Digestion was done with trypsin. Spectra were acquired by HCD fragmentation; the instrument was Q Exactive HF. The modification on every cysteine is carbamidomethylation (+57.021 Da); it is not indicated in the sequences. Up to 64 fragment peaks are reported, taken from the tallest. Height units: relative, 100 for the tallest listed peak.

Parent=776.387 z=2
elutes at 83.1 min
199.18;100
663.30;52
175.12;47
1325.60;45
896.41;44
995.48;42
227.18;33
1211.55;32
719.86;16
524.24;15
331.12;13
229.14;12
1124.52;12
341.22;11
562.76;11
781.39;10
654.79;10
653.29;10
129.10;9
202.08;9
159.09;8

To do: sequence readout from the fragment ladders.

The precursor at m/z 776.387, charge 2+, has a neutral mass of 1550.759 Da.

The y-ion series, read from the C-terminus, with a start of 19.018 (water plus a proton):
y1 175.12: +156.10 = R
y? 524.24: +349.12 = a gap, left open
y? 653.29: +129.05 = E
y? 781.39: +128.10 = K
y? 896.41: +115.02 = D
y? 995.48: +99.07 = V
y? 1124.52: +129.04 = E
y? 1211.55: +87.03 = S
y? 1325.60: +114.05 = N
Step from the final y ion to the whole peptide (MH+): 226.17 = maybe L/I + L/I

Reading the b ions from the N-terminus, with a proton (1.007) as the start:
b2 227.18: +226.17 = maybe L/I + L/I
b3 341.22: +114.04 = N

Result: [gap 226.17]NSEVDKE[gap 349.12]R, incomplete where a mass is shown.

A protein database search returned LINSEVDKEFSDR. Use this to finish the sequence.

226.17: LI, 226.168 by calculation
349.12: FSD, 349.127 by calculation
Total: 1550.758 Da calculated, 1550.759 Da from the precursor.

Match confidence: 0.99
Identified fragments:
175.12: y1
199.18: a2
202.08: NS internal
227.18: b2
331.12: NSE internal
341.22: b3
524.24: y4
562.76: y9++
653.29: y5
654.79: y11-NH3++
663.30: y11++
719.86: y12++
781.39: y6
896.41: y7
995.48: y8
1124.52: y9
1211.55: y10
1325.60: y11